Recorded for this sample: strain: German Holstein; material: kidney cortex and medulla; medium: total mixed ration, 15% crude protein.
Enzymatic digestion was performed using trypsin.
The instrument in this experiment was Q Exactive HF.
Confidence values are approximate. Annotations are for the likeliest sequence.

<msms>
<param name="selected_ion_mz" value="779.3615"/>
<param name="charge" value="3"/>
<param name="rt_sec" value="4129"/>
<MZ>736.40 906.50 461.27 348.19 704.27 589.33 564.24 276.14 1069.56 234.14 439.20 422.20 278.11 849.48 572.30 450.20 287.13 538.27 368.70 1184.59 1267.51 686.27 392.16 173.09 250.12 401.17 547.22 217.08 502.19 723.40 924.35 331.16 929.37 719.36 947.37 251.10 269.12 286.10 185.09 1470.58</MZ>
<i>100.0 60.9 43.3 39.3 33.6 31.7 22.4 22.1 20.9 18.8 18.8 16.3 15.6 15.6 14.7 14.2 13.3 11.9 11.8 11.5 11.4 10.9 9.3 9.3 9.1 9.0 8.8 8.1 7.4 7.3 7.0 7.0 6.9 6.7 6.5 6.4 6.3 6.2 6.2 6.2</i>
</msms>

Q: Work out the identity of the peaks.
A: [(173.09, "b2"), (185.09, "internal PS"), (217.08, "internal SE"), (234.14, "y2"), (250.12, "internal NY-CO"), (269.12, "b3-H2O"), (276.14, "internal FQ"), (278.11, "internal NY"), (287.13, "b3"), (331.16, "y3-NH3"), (348.19, "y3"), (368.70, "y6++"), (392.16, "internal NYN"), (401.17, "internal PSSE"), (422.20, "a4"), (450.20, "b4"), (461.27, "y4"), (547.22, "b5-NH3"), (564.24, "b5"), (572.30, "y5-NH3"), (589.33, "y5"), (736.40, "y6"), (849.48, "y7"), (906.50, "y8"), (947.37, "b9-NH3"), (1069.56, "y9"), (1184.59, "y10"), (1267.51, "b12"), (1470.58, "b14-NH3")]

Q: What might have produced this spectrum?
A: ATNYNPSSESTDYGIFQINSK
Probability correct: 0.99
Could also be: n/a

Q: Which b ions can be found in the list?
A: b2, b3, b4, b5 and b12.

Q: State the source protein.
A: Lysozyme C-2 (LYZ2, Q06283), residues 60 to 80 (shared; other genes: 3).

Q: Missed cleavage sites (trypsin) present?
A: Zero missed sites.